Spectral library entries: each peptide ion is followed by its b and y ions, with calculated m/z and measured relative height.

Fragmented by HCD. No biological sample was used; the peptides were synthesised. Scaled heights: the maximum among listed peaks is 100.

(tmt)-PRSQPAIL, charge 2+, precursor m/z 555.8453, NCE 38
132.102 5 y1
245.186 7 y2
349.711 14 b4²⁺
398.237 28 b5²⁺
413.276 2 y4
433.756 100 b6²⁺
483.324 1 b2
490.298 30 b7²⁺
570.356 2 b3
698.415 9 b4
866.505 20 b6
979.589 2 b7

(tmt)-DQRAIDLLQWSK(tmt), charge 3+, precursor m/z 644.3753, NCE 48
315.182 22 b3²⁺
345.197 50 b1
350.701 9 b4²⁺
376.276 27 y1
407.243 8 b5²⁺
463.308 46 y2
464.756 100 b6²⁺
473.256 10 b2
521.298 9 b7²⁺
577.840 3 b8²⁺
629.357 4 b3
641.869 4 b9²⁺
649.387 18 y3
700.394 2 b4
777.446 5 y4
813.478 2 b5
890.530 2 y5
928.505 16 b6
1041.589 3 b7
1154.673 1 b8
1282.732 1 b9

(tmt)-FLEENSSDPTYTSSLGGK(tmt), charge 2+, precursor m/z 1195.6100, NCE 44
376.276 23 y1
377.239 100 b1
433.297 21 y2
490.319 78 y3
603.403 12 y4
619.365 47 b3
690.435 12 y5
748.408 26 b4
777.467 12 y6
862.451 18 b5
878.514 8 y7
949.483 8 b6
1036.515 3 b7
1041.578 4 y8
1142.625 2 y9
1151.542 20 b8
1239.678 6 y10

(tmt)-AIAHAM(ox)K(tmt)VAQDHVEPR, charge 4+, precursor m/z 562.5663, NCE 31
175.119 6 y1
272.172 100 y2
311.697 23 b4²⁺
319.174 14 y5²⁺
347.216 9 b5²⁺
376.688 3 y6²⁺
399.911 9 b7³⁺
401.214 11 y3
414.291 6 b2
420.734 6 b6²⁺
432.934 11 b8³⁺
456.613 14 b9³⁺
485.328 26 b3
499.299 9 b10³⁺
500.283 17 y4
537.641 29 b11³⁺
542.626 6 y12³⁺
583.327 29 b12³⁺
616.350 14 b13³⁺
622.387 9 b4
637.342 29 y5
648.897 3 b8²⁺
659.364 74 b14³⁺
684.415 3 b9²⁺
704.399 6 y10²⁺
748.445 3 b10²⁺
752.369 9 y6
777.917 9 y11²⁺
805.958 14 b11²⁺
813.435 14 y12²⁺
880.427 11 y7
951.464 11 y8
1050.533 3 y9

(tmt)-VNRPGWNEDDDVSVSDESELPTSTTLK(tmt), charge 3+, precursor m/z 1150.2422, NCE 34
329.239 11 b1
376.276 46 y1
488.797 5 y7²⁺
489.360 20 y2
527.293 5 b7²⁺
590.407 21 y3
591.815 5 b8²⁺
599.383 7 b3
649.328 17 b9²⁺
691.455 14 y4
706.841 23 b10²⁺
764.355 59 b11²⁺
778.487 25 y5
813.889 9 b12²⁺
857.405 19 b13²⁺
879.535 13 y6
906.939 10 b14²⁺
939.536 4 b6
950.455 8 b15²⁺
976.588 100 y7
1007.969 27 b16²⁺
1072.490 12 b17²⁺
1089.672 10 y8
1116.006 9 b18²⁺
1180.527 20 b19²⁺
1218.714 5 y9
1297.649 10 b9
1305.746 7 y10
1412.676 6 b10
1527.703 16 b11
1626.771 5 b12
1636.848 4 y13

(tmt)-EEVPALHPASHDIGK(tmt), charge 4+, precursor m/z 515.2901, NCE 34
359.213 4 b1
376.276 10 y1
397.554 6 y9³⁺
399.737 12 y5²⁺
433.297 100 y2
443.253 7 y6²⁺
466.584 6 b11³⁺
478.772 9 y7²⁺
488.255 22 b2
491.279 7 y12³⁺
503.282 18 b7²⁺
504.926 42 b12³⁺
527.298 64 y8²⁺
546.381 35 y3
551.808 2 b8²⁺
587.324 58 b3
595.828 10 y9²⁺
630.843 10 b10²⁺
652.370 5 y10²⁺
661.408 22 y4
684.377 4 b4
687.888 3 y11²⁺
736.415 6 y12²⁺
755.414 37 b5
756.886 12 b12²⁺
798.467 3 y5
868.498 42 b6
1005.557 5 b7
1053.589 4 y8

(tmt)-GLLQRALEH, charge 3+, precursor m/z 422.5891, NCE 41
156.077 100 y1
285.119 4 y2
287.192 22 b1
399.263 39 b5²⁺
400.276 46 b2
434.782 8 b6²⁺
491.324 7 b7²⁺
513.360 27 b3
555.845 3 b8²⁺
641.418 14 b4
797.519 6 b5

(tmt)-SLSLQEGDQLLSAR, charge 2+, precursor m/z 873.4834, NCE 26
175.119 23 y1
246.156 7 y2
317.202 35 b1
333.188 15 y3
430.286 34 b2
446.272 9 y4
517.318 32 b3
559.356 5 y5
630.402 29 b4
687.415 100 y6
758.461 33 b5
802.442 4 y7
859.463 42 y8
887.504 39 b6
944.525 5 b7
988.506 28 y9
1059.552 95 b8
1116.564 27 y10
1187.611 16 b9
1229.648 20 y11
1300.695 18 b10
1316.680 43 y12
1413.779 15 b11
1429.765 25 y13
1500.811 6 b12
1571.848 10 b13

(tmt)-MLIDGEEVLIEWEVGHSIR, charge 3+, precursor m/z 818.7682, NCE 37
175.119 12 y1
256.651 3 y4²⁺
288.203 3 y2
334.696 3 y6²⁺
361.211 10 b1
375.235 10 y3
474.295 23 b2
492.257 6 y8²⁺
512.294 13 y4
556.778 2 y9²⁺
569.315 35 y5
587.379 30 b3
613.320 2 y10²⁺
668.384 37 y6
702.406 44 b4
759.427 22 b5
797.426 35 y7
888.470 47 b6
983.506 45 y8
1017.512 100 b7
1112.548 49 y9
1116.581 41 b8
1225.632 26 y10
1229.665 19 b9
1338.716 10 y11

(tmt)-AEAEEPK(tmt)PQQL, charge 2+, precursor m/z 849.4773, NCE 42
132.102 3 y1
260.160 13 y2
301.207 62 b1
388.219 3 y3
430.250 98 b2
485.272 40 y4
501.287 47 b3
607.345 48 b7²⁺
630.330 95 b4
655.871 3 b8²⁺
719.901 16 b9²⁺
759.372 100 b5
783.930 5 b10²⁺
842.530 9 y5
856.425 15 b6
939.582 28 y6
1068.625 3 y7
1197.668 2 y8
1213.683 4 b7
1268.705 3 y9
1397.747 1 y10

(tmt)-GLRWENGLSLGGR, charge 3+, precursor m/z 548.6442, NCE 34
175.119 56 y1
232.140 5 y2
278.692 37 b3²⁺
287.192 10 b1
289.162 35 y3
371.732 4 b4²⁺
400.276 16 b2
402.246 33 y4
436.253 28 b5²⁺
489.278 100 y5
493.274 14 b6²⁺
521.785 36 b7²⁺
556.377 3 b3
578.327 42 b8²⁺
602.362 23 y6
621.843 97 b9²⁺
659.383 51 y7
678.385 33 b10²⁺
706.896 38 b11²⁺
735.407 49 b12²⁺
742.456 5 b4
773.426 63 y8
871.499 5 b5
902.469 23 y9
985.542 2 b6
1042.563 4 b7
1088.548 30 y10
1155.647 5 b8
1242.679 9 b9

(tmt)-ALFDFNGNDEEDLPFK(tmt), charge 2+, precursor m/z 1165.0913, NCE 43
301.207 100 b1
376.276 54 y1
414.291 59 b2
523.344 13 y2
561.360 21 b3
620.397 77 y3
676.387 89 b4
733.481 21 y4
823.455 11 b5
848.508 2 y5
937.498 9 b6
994.520 3 b7
1106.593 1 y7
1108.562 3 b8
1223.589 6 b9
1352.632 2 b10
1596.702 3 b12